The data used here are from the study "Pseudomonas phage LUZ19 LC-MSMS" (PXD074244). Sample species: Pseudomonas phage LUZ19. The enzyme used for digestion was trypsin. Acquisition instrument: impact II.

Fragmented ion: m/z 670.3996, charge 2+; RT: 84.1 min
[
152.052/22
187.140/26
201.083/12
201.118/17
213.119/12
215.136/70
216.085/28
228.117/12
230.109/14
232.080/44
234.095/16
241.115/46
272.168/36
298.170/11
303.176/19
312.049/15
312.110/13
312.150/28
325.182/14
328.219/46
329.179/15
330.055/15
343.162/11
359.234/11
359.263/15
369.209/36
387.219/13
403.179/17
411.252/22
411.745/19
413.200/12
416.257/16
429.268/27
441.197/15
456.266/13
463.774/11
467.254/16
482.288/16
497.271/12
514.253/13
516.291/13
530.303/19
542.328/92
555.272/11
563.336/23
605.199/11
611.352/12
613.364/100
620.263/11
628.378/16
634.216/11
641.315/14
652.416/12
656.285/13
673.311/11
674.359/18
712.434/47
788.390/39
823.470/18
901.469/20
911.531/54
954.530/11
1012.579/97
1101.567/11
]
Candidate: TLITAQVAPVQAK
ID confidence: 0.99
Modified residues: none | Formula: C60H106N16O18 | Calculated mass: 1338.7871 Da | Matched intensity: 44% | Taxon: Pseudomonas phage | Observed mass: 1338.785 Da | Stretches of unproven order: T1-L2, A5-Q6, P9-K13
Fragment assignments: 215.136 -> b_2, 328.219 -> b_3, 329.179 -> y_3-NH3, 411.252 -> b_4-H2O, 429.268 -> b_4, 456.266 -> y_9++, 482.288 -> b_5-H2O, 542.328 -> y_5, 563.336 -> y_11++, 611.352 -> b_6-NH3, 613.364 -> y_6, 628.378 -> b_6, 712.434 -> y_7, 823.470 -> y_8-NH3, 911.531 -> y_9, 1012.579 -> y_10